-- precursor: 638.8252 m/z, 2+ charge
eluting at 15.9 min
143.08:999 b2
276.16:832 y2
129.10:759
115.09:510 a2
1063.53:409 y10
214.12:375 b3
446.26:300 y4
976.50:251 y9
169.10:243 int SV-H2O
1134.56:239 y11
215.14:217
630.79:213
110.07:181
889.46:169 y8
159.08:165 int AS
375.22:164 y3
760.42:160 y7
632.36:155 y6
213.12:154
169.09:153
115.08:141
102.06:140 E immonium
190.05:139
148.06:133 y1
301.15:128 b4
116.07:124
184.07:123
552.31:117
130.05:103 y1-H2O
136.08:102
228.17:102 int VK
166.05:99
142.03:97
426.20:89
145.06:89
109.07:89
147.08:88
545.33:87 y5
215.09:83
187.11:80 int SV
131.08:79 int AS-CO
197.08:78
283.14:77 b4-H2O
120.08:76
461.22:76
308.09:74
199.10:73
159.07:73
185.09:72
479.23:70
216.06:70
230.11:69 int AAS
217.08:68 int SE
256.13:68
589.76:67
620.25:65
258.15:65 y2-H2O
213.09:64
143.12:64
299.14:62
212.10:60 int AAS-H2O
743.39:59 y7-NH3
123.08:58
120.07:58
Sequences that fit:
1) AAASSEQSVAVKE (99%)
PTMs: none | Precursor error: +4.1 ppm | Share of listed intensity explained: 60% | Cleavages seen: 11 of 12 | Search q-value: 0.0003 | From protein: Brain acid soluble protein 1 (Basp1, Q91XV3) | Species: Mus musculus

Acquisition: Sample from Mus musculus. Sample conditions: material: brain; strain: C57BL/KS; genotype: Lepr db/+; health: lean control; time: age 15 weeks. Measurement was carried out with no protease digestion. The experiment used HCD for fragmentation.